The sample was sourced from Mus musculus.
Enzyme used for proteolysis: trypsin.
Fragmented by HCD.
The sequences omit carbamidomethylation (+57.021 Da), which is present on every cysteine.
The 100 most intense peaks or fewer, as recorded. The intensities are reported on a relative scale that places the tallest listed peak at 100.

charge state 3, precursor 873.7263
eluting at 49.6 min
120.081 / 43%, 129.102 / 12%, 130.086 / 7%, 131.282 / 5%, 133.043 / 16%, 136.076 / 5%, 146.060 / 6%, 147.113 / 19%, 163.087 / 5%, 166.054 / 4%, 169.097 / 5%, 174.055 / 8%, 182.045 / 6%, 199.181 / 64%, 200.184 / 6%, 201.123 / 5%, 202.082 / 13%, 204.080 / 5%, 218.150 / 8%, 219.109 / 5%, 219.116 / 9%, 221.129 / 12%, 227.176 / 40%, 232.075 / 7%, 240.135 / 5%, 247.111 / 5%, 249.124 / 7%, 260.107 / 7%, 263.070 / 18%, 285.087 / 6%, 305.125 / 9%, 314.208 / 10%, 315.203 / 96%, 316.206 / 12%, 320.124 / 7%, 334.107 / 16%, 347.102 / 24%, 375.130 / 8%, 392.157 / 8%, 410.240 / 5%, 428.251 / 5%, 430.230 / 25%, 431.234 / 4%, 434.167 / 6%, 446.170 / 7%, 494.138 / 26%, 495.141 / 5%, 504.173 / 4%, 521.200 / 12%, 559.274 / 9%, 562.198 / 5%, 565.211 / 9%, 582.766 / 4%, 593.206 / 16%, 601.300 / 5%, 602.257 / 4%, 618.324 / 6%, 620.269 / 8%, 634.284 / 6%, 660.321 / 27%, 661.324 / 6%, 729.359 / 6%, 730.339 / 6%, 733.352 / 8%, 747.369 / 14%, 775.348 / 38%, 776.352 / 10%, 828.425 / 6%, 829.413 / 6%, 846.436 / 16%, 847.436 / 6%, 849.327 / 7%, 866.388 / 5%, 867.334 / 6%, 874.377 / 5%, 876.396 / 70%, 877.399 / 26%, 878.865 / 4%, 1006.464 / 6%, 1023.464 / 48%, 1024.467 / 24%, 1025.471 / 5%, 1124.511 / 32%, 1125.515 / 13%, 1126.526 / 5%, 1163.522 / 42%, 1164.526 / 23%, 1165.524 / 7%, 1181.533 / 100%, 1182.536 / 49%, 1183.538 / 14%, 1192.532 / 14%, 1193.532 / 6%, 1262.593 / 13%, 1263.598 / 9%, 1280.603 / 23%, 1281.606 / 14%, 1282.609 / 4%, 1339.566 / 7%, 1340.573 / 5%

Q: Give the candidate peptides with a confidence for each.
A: LLSNW[Trp->Kynurenin]EVCADM[Oxidation]VGTFTDTEDPAK
Assignment confidence: 90%

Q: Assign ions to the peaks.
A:
120.081: immonium F
129.102: y1-18
130.086: y1-17
133.043: immonium C(cam)
147.113: y1
169.097: int(PA)
199.181: a2
200.184: a2 iso1
201.123: y2-17
202.082: int(SN)
204.080: int(CA-28)
218.150: y2
219.116: int(M[Oxidation]V-28)
221.129: int(TF-28)
227.176: b2
232.075: int(CA)
247.111: int(M[Oxidation]V)
249.124: int(TF)
260.107: int(VC)
263.070: int(DM[Oxidation])
305.125: int(NW[Trp->Kynurenin])
314.208: b3
315.203: y3
316.206: y3 iso1
320.124: int(W[Trp->Kynurenin]E)
334.107: int(ADM[Oxidation])
347.102: int(CAD)
392.157: int(SNW[Trp->Kynurenin])
410.240: b4-18
428.251: b4
430.230: y4
431.234: y4 iso1
434.167: int(NW[Trp->Kynurenin]E)
446.170: int(VCAD)
494.138: int(CADM[Oxidation])
495.141: int(CADM[Oxidation]) iso1
521.200: int(SNW[Trp->Kynurenin]E)
559.274: y5
601.300: b5-17
618.324: b5
660.321: y6
661.324: y6 iso1
729.359: b6-18
730.339: b6-17
747.369: b6
775.348: y7
776.352: y7 iso1
828.425: b7-18
829.413: b7-17
846.436: b7
847.436: b7 iso1
876.396: y8
877.399: y8 iso1
878.865: y16-17^2
1006.464: b8
1023.464: y9
1024.467: y9 iso1
1025.471: y9 iso2
1124.511: y10
1125.515: y10 iso1
1126.526: y10 iso2
1163.522: y11-18
1164.526: y11-18 iso1
1165.524: y11-18 iso2
1181.533: y11
1182.536: y11 iso1
1183.538: y11 iso2
1192.532: b10
1193.532: b10 iso1
1262.593: y12-18
1263.598: y12-18 iso1
1280.603: y12
1281.606: y12 iso1
1282.609: y12 iso2
1339.566: b11
1340.573: b11 iso1